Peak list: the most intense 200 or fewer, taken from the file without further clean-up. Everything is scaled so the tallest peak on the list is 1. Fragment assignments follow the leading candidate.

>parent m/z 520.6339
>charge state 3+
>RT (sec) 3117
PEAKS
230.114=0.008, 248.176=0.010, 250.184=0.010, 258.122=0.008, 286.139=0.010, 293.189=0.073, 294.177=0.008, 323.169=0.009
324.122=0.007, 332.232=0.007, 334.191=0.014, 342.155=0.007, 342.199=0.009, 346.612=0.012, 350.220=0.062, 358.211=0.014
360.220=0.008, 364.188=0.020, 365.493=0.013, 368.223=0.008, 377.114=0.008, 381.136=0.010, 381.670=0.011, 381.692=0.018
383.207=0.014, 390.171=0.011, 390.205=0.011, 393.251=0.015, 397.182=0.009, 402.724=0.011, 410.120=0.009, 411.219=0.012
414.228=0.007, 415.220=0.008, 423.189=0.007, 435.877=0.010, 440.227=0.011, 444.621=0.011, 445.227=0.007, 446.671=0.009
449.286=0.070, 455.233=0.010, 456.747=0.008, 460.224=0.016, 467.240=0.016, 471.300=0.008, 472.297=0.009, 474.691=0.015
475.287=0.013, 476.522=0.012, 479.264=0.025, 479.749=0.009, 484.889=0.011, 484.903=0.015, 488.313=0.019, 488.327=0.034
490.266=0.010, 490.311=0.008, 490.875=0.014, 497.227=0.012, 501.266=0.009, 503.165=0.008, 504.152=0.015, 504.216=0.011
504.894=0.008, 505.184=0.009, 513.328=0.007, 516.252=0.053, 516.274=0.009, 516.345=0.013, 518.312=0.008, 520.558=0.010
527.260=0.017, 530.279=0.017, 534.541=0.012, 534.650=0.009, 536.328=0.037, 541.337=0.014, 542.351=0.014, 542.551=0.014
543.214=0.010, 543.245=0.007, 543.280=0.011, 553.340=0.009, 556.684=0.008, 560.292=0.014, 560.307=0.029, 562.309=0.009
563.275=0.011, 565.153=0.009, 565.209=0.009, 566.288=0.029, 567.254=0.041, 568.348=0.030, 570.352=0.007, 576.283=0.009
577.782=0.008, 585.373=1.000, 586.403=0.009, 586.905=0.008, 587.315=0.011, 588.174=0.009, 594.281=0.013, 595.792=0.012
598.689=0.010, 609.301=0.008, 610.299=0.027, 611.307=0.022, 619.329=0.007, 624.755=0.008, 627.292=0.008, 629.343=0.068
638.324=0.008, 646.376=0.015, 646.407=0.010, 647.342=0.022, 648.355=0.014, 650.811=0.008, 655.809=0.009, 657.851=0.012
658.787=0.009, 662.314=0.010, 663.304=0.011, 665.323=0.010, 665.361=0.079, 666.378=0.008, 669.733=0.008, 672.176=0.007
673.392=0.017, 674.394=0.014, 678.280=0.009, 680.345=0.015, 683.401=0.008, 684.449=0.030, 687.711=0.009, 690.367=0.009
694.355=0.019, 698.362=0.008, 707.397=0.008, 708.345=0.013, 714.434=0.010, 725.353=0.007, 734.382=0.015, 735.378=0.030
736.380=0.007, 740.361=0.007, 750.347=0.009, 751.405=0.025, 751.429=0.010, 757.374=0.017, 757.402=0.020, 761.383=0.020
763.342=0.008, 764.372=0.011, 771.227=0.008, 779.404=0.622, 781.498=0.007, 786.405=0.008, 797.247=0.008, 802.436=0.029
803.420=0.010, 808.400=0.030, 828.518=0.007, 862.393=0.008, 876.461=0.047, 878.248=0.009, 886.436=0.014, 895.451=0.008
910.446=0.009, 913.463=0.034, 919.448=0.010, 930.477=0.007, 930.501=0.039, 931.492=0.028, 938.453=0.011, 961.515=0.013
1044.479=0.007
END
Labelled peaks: 488.313 -> y(4); 585.373 -> y(5); 293.189 -> y(5)++; 684.449 -> y(6); 781.498 -> y(7); 350.220 -> b(3); 449.286 -> b(4); 536.328 -> b(5); 665.361 -> b(6); 779.404 -> b(7); 390.205 -> b(7)++; 876.461 -> b(8); 358.211 -> y(3)-NH3; 471.300 -> y(4)-NH3; 568.348 -> y(5)-NH3; 518.312 -> b(5)-H2O; 647.342 -> b(6)-H2O; 761.383 -> b(7)-H2O; 381.692 -> b(7)-NH3++; 479.264 -> b(9)-H2O++; 479.749 -> b(9)-NH3++; 751.405 -> a(7)
Top hit: VLHVSENPVPLTVR
Confidence in the match: firm
Modifications: none | Chemical formula: C70H118N20O20 | Calculated monoisotopic mass: 1558.8831 Da | Share of listed intensity explained: 53% | Backbone bonds with an ion: 8 of 13 | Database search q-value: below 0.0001 | Protein: Leucine-rich repeat-containing protein 47 (LRRC47, Q8N1G4) | Residues: 311-324 | Neutral mass: 1558.880 Da | Order taken from the database: V1-H3, L11-R14

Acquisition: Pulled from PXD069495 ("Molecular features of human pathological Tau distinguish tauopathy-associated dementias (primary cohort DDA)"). Species sampled: Homo sapiens. Sample conditions: material: cerebral cortex; clinical group: Alzheimer disease; extract: sarkosyl-insoluble fraction. Digested with trypsin. For these measurements the instrument was timsTOF Pro.